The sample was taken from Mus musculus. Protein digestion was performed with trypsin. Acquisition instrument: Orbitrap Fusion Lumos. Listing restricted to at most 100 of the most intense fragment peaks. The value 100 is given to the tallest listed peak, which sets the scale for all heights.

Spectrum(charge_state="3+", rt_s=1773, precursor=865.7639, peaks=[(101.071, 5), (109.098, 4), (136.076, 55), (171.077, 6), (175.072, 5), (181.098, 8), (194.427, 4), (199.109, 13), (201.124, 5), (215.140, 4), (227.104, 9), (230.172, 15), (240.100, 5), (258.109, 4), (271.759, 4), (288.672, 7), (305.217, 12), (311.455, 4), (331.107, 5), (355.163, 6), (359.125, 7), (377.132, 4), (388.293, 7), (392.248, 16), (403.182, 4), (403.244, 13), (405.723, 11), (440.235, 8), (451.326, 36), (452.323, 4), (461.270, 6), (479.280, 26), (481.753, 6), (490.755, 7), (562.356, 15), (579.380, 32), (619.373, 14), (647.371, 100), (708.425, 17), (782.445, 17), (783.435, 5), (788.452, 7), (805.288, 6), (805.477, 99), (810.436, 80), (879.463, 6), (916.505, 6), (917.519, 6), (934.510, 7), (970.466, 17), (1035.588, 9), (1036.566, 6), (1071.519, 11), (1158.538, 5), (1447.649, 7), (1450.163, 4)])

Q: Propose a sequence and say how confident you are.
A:
1. [TMTpro]-SSPAYC[Carbamidomethyl]TSSSDITEPEQK[TMTpro] (99%)

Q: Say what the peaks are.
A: b4+ = 647.371, y4+ = 805.477, b5+ = 810.436, Imm-Y = 136.076, y1+ = 451.326, y2+ = 579.380, b2+ = 479.280, y3+ = 708.425, a5+ = 782.445, b6+ = 970.466, b1+ = 392.248, y2-NH3+ = 562.356, a4+ = 619.373, y4++ = 403.244, internal-EP-CO = 199.109, tag ion = 305.217, b7+ = 1071.519, internal-EP = 227.104, y4-NH3+ = 788.452, b11+ = 1447.649, b2-H2O+ = 461.270, y5-H2O+ = 916.505, internal-PEQ = 355.163, b8+ = 1158.538, internal-EQ-H2O = 240.100, Imm-Q = 101.071, internal-SS = 175.072, internal-IT = 215.140, internal-SSDI = 403.182, internal-EQ = 258.109, internal-SSSD = 377.132

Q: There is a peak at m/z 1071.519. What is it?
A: m/z 1071.519 is labelled b7+, which refers to the first 7 residues (SSPAYCT), charge 1+.

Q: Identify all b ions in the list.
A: b1, b2, b4, b5, b6, b7, b8 and b11.

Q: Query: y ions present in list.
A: y1, y2, y3 and y4.